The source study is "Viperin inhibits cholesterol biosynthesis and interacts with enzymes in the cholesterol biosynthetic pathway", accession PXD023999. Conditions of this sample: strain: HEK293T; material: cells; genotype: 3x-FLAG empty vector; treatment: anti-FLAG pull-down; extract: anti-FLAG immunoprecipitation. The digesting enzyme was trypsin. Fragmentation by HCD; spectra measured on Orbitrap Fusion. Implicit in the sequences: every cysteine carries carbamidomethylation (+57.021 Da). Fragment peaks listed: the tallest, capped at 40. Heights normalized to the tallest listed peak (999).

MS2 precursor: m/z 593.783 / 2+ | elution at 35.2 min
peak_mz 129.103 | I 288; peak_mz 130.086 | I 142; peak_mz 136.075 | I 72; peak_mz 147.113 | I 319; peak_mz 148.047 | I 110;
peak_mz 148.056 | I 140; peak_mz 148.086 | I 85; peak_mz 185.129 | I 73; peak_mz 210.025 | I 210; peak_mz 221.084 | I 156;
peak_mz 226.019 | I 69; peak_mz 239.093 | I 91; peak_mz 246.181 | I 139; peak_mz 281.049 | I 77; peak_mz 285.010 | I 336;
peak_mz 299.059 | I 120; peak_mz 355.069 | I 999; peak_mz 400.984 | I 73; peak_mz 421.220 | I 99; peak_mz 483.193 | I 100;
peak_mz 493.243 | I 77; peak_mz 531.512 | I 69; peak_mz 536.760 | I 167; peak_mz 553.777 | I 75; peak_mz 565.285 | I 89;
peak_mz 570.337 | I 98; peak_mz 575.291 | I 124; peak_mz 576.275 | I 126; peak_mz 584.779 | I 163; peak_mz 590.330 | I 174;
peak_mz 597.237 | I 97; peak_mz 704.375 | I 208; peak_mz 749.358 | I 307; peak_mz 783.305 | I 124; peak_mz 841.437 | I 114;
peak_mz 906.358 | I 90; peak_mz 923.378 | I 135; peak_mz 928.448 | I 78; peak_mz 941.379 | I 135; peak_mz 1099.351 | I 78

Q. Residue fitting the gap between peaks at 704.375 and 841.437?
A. The gap equals 137.062 and corresponds to histidine (H), which has a residue mass of 137.059.

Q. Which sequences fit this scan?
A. GGSGSHNWGTVK (confidence 99%)

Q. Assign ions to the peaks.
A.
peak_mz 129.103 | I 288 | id y1-H2O; peak_mz 130.086 | I 142 | id y1-NH3; peak_mz 136.075 | I 72 | id unassigned; peak_mz 147.113 | I 319 | id y1; peak_mz 148.047 | I 110 | id unassigned;
peak_mz 148.056 | I 140 | id unassigned; peak_mz 148.086 | I 85 | id unassigned; peak_mz 185.129 | I 73 | id unassigned; peak_mz 210.025 | I 210 | id unassigned; peak_mz 221.084 | I 156 | id unassigned;
peak_mz 226.019 | I 69 | id unassigned; peak_mz 239.093 | I 91 | id unassigned; peak_mz 246.181 | I 139 | id y2; peak_mz 281.049 | I 77 | id unassigned; peak_mz 285.010 | I 336 | id unassigned;
peak_mz 299.059 | I 120 | id unassigned; peak_mz 355.069 | I 999 | id unassigned; peak_mz 400.984 | I 73 | id unassigned; peak_mz 421.220 | I 99 | id y7++; peak_mz 483.193 | I 100 | id b6;
peak_mz 493.243 | I 77 | id y9++; peak_mz 531.512 | I 69 | id unassigned; peak_mz 536.760 | I 167 | id y10++; peak_mz 553.777 | I 75 | id unassigned; peak_mz 565.285 | I 89 | id unassigned;
peak_mz 570.337 | I 98 | id unassigned; peak_mz 575.291 | I 124 | id unassigned; peak_mz 576.275 | I 126 | id unassigned; peak_mz 584.779 | I 163 | id p-H2O++; peak_mz 590.330 | I 174 | id y5;
peak_mz 597.237 | I 97 | id b7; peak_mz 704.375 | I 208 | id y6; peak_mz 749.358 | I 307 | id unassigned; peak_mz 783.305 | I 124 | id b8; peak_mz 841.437 | I 114 | id y7;
peak_mz 906.358 | I 90 | id unassigned; peak_mz 923.378 | I 135 | id b10-H2O; peak_mz 928.448 | I 78 | id y8; peak_mz 941.379 | I 135 | id b10; peak_mz 1099.351 | I 78 | id unassigned

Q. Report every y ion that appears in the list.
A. y1, y2, y5, y6, y7, y8, y9 and y10.

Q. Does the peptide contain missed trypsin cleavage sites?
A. None were missed.

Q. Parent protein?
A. SERPINE1 mRNA-binding protein 1 (SERBP1, Q8NC51), residues 217 to 228.

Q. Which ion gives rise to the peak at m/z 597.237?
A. Ion b7 is the peak at m/z 597.237: the first 7 residues (GGSGSHN), charge 1+.